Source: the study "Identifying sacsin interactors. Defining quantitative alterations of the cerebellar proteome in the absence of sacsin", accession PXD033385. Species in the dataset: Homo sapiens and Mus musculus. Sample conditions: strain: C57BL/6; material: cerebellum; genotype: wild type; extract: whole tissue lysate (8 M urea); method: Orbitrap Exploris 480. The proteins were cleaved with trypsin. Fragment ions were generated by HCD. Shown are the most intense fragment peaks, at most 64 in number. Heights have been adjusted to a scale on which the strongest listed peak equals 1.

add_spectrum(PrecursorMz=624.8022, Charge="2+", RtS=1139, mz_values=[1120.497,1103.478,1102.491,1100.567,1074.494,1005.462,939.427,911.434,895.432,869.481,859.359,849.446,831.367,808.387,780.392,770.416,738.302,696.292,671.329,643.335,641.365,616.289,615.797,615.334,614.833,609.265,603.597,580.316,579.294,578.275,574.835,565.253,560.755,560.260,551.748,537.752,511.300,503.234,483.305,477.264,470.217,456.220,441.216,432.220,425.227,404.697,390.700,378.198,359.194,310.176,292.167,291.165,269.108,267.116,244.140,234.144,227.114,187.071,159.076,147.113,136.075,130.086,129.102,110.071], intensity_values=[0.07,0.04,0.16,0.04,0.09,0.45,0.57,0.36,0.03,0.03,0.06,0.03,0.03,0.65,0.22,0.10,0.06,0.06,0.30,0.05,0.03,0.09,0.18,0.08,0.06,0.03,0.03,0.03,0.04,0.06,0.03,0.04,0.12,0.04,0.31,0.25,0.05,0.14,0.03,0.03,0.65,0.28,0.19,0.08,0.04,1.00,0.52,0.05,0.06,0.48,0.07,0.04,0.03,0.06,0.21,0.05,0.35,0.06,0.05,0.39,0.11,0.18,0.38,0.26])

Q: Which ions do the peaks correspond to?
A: 110.071 -> immonium H, 129.102 -> y1-H2O, 130.086 -> y1-NH3, 136.075 -> immonium Y, 147.113 -> y1, 227.114 -> b2-NH3, 244.140 -> b2, 269.108 -> int. HM, 292.167 -> y2-H2O, 310.176 -> y2, 404.697 -> b7++, 441.216 -> y3, 470.217 -> b8++, 483.305 -> a5, 503.234 -> y8++, 511.300 -> b5, 551.748 -> b9++, 560.260 -> y4-H2O, 565.253 -> int. PGLC(cam)H, 578.275 -> y4, 615.797 -> precursor-H2O++, 616.289 -> precursor-NH3++, 643.335 -> a6, 671.329 -> b6, 696.292 -> int. PGLC(cam)HM, 738.302 -> y5, 780.392 -> a7, 808.387 -> b7, 911.434 -> a8, 939.427 -> b8, 1005.462 -> y8, 1074.494 -> a9, 1102.491 -> b9

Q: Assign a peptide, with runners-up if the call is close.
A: SRPGLC(cam)HMYK, confident

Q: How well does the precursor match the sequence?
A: The computed m/z is 624.8024; the error is therefore -0.4 ppm.

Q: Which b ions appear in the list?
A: b2, b5, b6, b7, b8 and b9.

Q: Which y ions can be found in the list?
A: y1, y2, y3, y4, y5 and y8.